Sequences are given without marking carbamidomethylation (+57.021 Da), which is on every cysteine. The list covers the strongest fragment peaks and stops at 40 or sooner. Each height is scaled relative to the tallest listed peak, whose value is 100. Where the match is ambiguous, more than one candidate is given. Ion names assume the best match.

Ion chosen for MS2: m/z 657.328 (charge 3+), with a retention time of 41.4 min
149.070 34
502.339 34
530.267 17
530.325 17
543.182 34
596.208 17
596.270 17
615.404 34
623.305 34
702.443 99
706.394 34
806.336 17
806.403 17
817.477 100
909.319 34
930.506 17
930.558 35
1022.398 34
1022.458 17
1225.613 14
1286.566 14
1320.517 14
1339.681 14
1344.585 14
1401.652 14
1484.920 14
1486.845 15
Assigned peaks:
| m/z | ion |
|---|---|
| 502.339 | y4 |
| 702.443 | y6 |
| 817.477 | y7 |
| 909.319 | b8-H2O |
| 930.558 | y8 |
| 1022.398 | b9-H2O |
Interpretation: MAENACYSLLDSILTLR (confidence 0.90)
Modifications: only the fixed ones
Monoisotopic mass: 1968.9649 Da
Bonds covered: 4 of 16
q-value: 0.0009
Neutral mass: 1968.962 Da
Residues whose order the peaks leave open: M1-L9, S12-I13, L14-R17

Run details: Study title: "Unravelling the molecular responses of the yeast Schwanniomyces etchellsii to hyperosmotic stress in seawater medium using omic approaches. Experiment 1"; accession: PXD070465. The sample: organism: Schwanniomyces etchellsii; strain: CECT 11406; material: yeast cells. The proteins had been digested by trypsin. Acquisition instrument: TripleTOF 6600+.